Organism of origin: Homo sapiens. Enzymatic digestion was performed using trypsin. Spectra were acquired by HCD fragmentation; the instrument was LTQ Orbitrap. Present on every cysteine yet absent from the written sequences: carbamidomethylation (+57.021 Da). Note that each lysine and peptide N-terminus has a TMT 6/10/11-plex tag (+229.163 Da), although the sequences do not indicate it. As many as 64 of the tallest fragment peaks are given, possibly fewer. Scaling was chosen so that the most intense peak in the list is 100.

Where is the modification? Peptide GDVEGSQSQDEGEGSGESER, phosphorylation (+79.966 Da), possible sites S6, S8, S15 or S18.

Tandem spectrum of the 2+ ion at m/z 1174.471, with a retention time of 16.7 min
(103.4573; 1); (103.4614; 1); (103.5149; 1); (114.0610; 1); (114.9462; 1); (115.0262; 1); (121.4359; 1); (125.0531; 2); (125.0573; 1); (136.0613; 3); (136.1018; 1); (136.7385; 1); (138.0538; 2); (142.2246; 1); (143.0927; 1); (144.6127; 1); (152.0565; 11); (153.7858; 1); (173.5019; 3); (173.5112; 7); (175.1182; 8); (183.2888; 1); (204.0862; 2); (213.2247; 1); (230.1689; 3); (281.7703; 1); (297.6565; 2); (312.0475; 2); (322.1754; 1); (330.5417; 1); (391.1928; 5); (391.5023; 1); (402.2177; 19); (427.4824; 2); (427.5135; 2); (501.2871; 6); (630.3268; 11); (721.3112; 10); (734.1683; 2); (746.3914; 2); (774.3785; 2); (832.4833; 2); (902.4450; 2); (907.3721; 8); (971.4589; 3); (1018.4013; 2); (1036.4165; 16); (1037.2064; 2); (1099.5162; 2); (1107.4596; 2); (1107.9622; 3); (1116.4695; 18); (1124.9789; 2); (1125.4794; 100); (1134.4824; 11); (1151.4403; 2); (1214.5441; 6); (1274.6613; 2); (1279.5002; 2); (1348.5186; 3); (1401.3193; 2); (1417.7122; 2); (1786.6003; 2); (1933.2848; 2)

Looking at b6 at 774.3785 and b7 at 902.4450, the match is with S8, not with S6. Placement on S8 fits y7 at 721.3112, y9 at 907.3721 and y10 at 1036.4165; placement on S15 does not. A fit to y7 at 721.3112, y9 at 907.3721 and y10 at 1036.4165 is obtained with S8 and not with S18. Answer: S8 (GDVEGSQS[Phospho]QDEGEGSGESER).

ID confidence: almost certain
Explained peaks: y1 = 175.1182, intact tag = 230.1689, y3 = 391.1928, b2 = 402.2177, b3 = 501.2871, b4 = 630.3268, y7 = 721.3112, a6 = 746.3914, b6 = 774.3785, b7 = 902.4450, y9 = 907.3721, b8-H3PO4 = 971.4589, y10-H2O = 1018.4013, y10 = 1036.4165, b9-H3PO4 = 1099.5162, prec-H3PO4++ = 1125.4794, y11 = 1151.4403, b10-H3PO4 = 1214.5441, y12 = 1279.5002, y13-H3PO4 = 1348.5186